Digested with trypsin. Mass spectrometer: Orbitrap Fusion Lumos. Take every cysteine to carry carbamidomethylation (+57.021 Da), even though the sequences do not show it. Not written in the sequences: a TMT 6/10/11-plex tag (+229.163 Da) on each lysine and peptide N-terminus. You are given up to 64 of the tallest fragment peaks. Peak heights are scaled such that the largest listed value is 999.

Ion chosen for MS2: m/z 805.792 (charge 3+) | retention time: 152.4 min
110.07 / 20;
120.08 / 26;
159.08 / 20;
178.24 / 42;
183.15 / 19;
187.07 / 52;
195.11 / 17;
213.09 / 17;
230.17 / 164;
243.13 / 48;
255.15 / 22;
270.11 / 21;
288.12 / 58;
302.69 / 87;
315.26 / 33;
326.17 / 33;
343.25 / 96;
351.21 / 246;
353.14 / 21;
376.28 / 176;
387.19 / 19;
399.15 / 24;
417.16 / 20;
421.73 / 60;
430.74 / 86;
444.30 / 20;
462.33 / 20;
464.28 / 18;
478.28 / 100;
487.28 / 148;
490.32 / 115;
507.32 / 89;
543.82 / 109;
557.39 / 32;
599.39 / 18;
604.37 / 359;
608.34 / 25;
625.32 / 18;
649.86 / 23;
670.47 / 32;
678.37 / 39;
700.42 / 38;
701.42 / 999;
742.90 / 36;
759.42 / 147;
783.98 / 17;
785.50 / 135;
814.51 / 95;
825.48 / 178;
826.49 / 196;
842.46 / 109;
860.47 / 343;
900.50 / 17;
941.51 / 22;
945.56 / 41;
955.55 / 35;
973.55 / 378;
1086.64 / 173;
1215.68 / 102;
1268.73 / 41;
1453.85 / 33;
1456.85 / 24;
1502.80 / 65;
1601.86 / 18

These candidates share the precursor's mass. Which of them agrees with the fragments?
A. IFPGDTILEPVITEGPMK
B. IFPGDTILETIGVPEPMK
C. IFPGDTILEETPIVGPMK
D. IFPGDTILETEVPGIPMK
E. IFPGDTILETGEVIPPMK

Answer: E

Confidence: very high, 99%
Fragment ions: 120.08 is imm(F); 159.08 is internal TG; 187.07 is internal GE; 195.11 is internal PP; 230.17 is tag ion; 243.13 is internal LE; 270.11 is internal PGD; 288.12 is internal ETG; 302.69 is y3²⁺; 315.26 is a1; 343.25 is b1; 351.21 is y4²⁺; 376.28 is y1; 387.19 is internal GDTI; 417.16 is internal ETGE; 462.33 is a2; 490.32 is b2; 507.32 is y2; 604.37 is y3; 701.42 is y4; 759.42 is b5; 814.51 is y5; 842.46 is b6-H2O; 860.47 is b6; 945.56 is a7; 955.55 is b7-H2O; 973.55 is b7; 1086.64 is b8; 1215.68 is b9; 1502.80 is b12; 1601.86 is b13